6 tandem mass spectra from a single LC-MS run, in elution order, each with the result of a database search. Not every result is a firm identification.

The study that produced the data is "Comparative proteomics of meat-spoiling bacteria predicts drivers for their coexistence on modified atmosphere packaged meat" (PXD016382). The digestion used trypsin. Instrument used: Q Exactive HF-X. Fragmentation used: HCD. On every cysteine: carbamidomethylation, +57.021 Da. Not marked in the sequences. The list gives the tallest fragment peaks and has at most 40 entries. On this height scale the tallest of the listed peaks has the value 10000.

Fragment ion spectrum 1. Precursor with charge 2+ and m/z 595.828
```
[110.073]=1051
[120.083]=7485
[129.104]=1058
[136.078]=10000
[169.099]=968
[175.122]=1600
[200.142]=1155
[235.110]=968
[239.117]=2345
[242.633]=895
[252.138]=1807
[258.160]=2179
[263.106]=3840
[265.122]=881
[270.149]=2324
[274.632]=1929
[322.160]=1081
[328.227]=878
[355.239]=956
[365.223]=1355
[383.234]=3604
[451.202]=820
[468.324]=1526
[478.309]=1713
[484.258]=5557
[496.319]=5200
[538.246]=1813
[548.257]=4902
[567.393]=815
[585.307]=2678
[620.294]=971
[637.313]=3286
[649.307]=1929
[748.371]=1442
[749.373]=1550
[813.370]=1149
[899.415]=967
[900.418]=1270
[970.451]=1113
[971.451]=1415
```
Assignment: NLVHFAAYQK
Chance of being right: 60%
Alternative assignments: none
Annotated peaks: 136.08 is immonium Y, 120.08 is immonium F, 200.14 is a2, 129.10 is y1-H2O, 110.07 is immonium H

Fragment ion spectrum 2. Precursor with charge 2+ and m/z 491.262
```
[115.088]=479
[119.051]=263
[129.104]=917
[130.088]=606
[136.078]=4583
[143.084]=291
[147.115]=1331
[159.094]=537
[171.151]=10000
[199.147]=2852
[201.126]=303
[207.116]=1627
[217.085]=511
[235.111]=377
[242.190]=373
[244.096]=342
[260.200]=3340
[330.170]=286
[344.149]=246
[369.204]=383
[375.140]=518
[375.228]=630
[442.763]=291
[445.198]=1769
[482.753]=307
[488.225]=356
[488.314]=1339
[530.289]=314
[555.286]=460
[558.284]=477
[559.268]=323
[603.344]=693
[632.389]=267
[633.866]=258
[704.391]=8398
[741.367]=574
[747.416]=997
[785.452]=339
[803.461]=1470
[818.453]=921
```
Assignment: YADQMLIK
Chance of being right: 99%
Alternative assignments: none
Annotated peaks: 136.08 is immonium Y, 260.20 is y2, 207.12 is a2, 147.12 is y1, 747.42 is y6, 818.45 is y7, 129.10 is y1-H2O, 130.09 is y1-NH3, 375.14 is DQM internal, 235.11 is b2, 242.19 is y2-H2O, 488.23 is DQML internal, 482.75 is prec-NH3^2+, 632.39 is y5

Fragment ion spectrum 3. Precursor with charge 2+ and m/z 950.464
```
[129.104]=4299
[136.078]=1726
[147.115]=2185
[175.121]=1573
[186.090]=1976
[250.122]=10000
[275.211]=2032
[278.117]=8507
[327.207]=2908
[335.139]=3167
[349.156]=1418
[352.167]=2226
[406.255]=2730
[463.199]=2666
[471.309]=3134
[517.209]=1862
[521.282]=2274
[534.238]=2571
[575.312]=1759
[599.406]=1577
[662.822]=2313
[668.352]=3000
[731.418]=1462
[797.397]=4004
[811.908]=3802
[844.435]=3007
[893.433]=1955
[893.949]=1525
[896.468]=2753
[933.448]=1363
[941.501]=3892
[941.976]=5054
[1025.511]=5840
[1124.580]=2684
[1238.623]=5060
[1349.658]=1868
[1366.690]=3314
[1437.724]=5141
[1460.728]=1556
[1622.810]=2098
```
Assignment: NYGQAQNVEVEFDMKK
Chance of being right: 99%
Alternative assignments: none
Annotated peaks: 250.12 is a2, 278.12 is b2, 1025.51 is y8, 1437.72 is y12, 1238.62 is y10, 129.10 is y1-H2O, 797.40 is y6, 811.91 is y14^2+, 1366.69 is y11, 335.14 is b3, 668.35 is y5, 896.47 is y7, 406.26 is y3, 1124.58 is y9, 463.20 is b4, 534.24 is b5, 521.28 is y4, 147.12 is y1, 1622.81 is y14, 275.21 is y2, 186.09 is GQ internal, 893.43 is y15^2+, 1349.66 is y11-NH3, 517.21 is b5-NH3, 136.08 is immonium Y, 349.16 is YGQ internal

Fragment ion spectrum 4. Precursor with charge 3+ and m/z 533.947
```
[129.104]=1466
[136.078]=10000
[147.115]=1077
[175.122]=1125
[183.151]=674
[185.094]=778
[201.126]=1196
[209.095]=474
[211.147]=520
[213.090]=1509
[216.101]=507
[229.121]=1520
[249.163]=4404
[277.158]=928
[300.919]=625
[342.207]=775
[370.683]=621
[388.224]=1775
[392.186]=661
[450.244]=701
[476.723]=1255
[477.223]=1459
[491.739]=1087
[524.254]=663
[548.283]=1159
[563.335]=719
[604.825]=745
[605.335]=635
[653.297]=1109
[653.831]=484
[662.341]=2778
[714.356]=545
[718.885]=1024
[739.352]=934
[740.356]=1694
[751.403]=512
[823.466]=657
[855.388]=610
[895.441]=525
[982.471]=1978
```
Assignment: YLDLISNKESFDR
Chance of being right: 99%
Alternative assignments: none
Annotated peaks: 136.08 is immonium Y, 249.16 is a2, 662.34 is y11^2+, 982.47 is y8, 229.12 is LD internal, 201.13 is IS internal, 548.28 is y9^2+, 175.12 is y1, 653.30 is y5, 491.74 is y8^2+, 718.89 is y12^2+, 277.16 is b2, 342.21 is LDL internal, 604.83 is y10^2+, 524.25 is y4, 392.19 is b3, 895.44 is y7, 653.83 is y11-NH3^2+

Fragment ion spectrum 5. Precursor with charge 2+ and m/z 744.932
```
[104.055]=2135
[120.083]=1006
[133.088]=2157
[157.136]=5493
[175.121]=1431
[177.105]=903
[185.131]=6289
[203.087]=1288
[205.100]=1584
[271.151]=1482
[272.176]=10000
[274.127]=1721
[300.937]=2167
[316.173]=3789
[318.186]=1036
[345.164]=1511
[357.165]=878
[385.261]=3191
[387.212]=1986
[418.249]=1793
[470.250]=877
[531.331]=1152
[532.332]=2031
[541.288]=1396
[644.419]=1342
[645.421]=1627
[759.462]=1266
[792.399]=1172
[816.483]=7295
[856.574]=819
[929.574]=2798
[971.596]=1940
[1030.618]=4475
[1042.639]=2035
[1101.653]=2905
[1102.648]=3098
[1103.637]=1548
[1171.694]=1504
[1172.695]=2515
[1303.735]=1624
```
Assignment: GFLEADIVLLGVSR
Chance of being right: 85%
Alternative assignments: none
Annotated peaks: 1042.64 is y10, 971.60 is y9, 418.25 is y4, 205.10 is b2, 1171.69 is y11, 175.12 is y1, 644.42 is y6, 531.33 is y5, 318.19 is b3, 120.08 is immonium F, 177.11 is a2, 856.57 is y8
Probable second peptide in the scan: AIMAATLGNLFIPR, 2+, precursor 744.42. Ions: 185.13 is b2, 272.18 is y2, 316.17 is b3, 385.26 is y3, 387.21 is b4, 532.33 is y4, 645.42 is y5, 759.46 is y6, 816.48 is y7, 929.57 is y8, 1030.62 is y9, 1101.65 is y10, 1172.70 is y11, 1303.74 is y12

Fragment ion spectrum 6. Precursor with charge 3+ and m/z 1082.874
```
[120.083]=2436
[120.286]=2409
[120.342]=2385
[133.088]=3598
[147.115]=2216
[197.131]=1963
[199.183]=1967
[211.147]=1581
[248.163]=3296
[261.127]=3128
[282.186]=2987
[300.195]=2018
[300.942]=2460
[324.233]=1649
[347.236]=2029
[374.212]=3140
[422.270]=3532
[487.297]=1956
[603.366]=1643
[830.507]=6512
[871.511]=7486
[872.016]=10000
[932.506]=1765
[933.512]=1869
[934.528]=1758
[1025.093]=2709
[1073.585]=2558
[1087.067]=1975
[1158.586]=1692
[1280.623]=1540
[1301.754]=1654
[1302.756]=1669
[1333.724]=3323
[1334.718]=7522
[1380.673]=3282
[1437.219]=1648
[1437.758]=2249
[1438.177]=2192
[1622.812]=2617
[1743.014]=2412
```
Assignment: YPIISIEDGLDENDWEGFKHLTEVLGEK
Chance of being right: 60%
Alternative assignments: none
Annotated peaks: 1380.67 is y24^2+, 374.21 is b3, 261.13 is b2, 120.08 is immonium F, 147.12 is y1, 487.30 is b4, 1158.59 is y20^2+, 1437.22 is y25^2+, 1280.62 is y22^2+